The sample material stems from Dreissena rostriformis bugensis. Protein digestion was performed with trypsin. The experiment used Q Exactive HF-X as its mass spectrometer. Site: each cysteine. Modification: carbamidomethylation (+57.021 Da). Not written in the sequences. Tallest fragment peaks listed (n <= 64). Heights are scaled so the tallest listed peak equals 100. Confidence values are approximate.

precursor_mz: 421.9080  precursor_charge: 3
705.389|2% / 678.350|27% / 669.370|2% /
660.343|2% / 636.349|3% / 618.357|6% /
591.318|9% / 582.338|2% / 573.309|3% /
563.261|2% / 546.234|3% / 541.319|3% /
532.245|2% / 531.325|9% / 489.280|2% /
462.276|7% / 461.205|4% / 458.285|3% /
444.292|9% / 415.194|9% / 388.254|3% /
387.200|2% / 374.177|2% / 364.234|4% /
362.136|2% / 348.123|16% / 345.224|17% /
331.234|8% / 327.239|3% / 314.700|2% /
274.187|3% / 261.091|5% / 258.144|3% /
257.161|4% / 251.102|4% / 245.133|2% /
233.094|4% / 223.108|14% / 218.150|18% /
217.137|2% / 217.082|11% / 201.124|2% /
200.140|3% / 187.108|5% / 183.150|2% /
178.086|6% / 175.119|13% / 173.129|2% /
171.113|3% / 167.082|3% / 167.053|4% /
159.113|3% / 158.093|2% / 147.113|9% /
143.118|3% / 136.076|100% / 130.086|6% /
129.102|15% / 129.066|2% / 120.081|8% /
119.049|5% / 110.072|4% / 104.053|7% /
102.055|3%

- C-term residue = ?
  Arginine [R].

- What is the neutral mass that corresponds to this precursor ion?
  1262.702 Da, i.e. (m/z − 1.00728) × 3.

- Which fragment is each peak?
  175.119: y(1)
274.187: y(2)
345.224: y(3)
444.292: y(4)
531.325: y(5)
618.357: y(6)
705.389: y(7)
327.239: b(3)
158.093: y(1)-NH3
257.161: y(2)-NH3
541.319: b(5)-H2O
104.053: imm(M)

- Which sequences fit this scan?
  KVVMTSSSVAVR
Certainty: 99%
Looks chimeric with: YSEMIAK (2+), giving y(1) 147.113, y(2) 218.150, b(2) 251.102, y(3) 331.234, y(4) 462.276, y(5) 591.318, y(6) 678.350